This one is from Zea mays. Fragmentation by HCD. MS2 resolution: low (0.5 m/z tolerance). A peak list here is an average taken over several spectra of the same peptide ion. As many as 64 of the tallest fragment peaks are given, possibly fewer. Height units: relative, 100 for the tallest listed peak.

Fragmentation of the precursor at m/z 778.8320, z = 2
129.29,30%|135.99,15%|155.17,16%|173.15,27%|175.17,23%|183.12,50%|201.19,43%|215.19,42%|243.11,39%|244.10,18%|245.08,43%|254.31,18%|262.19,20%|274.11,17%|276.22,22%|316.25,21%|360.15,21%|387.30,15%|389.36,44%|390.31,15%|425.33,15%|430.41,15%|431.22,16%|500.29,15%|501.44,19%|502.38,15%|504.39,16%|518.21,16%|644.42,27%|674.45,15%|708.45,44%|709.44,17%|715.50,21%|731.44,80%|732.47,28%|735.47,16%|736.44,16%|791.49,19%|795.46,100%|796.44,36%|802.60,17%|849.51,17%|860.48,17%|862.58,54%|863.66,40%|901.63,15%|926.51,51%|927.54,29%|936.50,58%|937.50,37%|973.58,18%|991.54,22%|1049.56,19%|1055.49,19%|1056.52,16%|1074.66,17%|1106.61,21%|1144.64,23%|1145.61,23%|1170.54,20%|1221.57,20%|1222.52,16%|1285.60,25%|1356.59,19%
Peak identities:
- y1, 175.17
- y2, 276.22
- y3, 389.36
- y4, 504.39
- y6, 708.45
- y7, 795.46
- y8, 926.51
- y9, 1055.49
- y10, 1170.54
- y11, 1285.60
- y12, 1356.59
- b2, 201.19
- b4, 387.30
- b8, 849.51
- b2-H2O, 183.12
- b3-H2O, 254.31
- a2, 173.15
- y3 isotope, 390.31
- y6 isotope, 709.44
- y7 isotope, 796.44
- y8 isotope, 927.54
- y9 isotope, 1056.52
Sequence: ISADDEMSGM(ox)DLTR (very high, 99%)
PTMs: oxidation on M10 | Calculated monoisotopic mass: 1555.6494 Da | Intensity explained: 39% | Backbone bonds with an ion: 11 of 13